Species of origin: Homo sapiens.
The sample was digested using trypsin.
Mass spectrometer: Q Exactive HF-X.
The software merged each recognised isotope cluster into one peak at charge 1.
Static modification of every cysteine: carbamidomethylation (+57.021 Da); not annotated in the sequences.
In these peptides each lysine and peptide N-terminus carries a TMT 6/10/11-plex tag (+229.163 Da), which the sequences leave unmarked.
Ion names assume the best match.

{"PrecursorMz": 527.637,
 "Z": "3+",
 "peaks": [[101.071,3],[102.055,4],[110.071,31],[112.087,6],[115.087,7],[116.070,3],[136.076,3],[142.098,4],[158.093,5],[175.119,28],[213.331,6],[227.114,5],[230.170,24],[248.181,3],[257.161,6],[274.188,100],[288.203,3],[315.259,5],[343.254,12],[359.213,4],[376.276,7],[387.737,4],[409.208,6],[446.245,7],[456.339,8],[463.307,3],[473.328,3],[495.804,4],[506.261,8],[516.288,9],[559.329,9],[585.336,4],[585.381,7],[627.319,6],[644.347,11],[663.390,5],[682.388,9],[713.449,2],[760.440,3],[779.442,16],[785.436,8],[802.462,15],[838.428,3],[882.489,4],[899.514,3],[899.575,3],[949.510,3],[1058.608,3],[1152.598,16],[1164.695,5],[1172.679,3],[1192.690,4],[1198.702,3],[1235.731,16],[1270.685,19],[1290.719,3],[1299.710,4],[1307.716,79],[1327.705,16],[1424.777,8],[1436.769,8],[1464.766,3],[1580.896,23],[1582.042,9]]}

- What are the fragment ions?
  175.119 y1; 274.188 y2; 585.336 y5; 682.388 y6; 779.442 y7; 359.213 b1; 446.245 b2; 559.329 b3; 802.462 b5; 899.514 b6; 1192.690 b9; 1307.716 b10; 158.093 y1-NH3; 257.161 y2-NH3; 785.436 b5-NH3; 882.489 b6-NH3; 1164.695 a9; 1580.896 precursor; 409.208 int. PPVD; 506.261 int. PPPVD; 102.055 Imm-E; 112.087 Imm-R-NH3; 230.170 whole tag

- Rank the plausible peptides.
  1. ESISRPPPVDVR (confidence 99%)

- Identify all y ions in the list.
  y1, y2, y5, y6 and y7.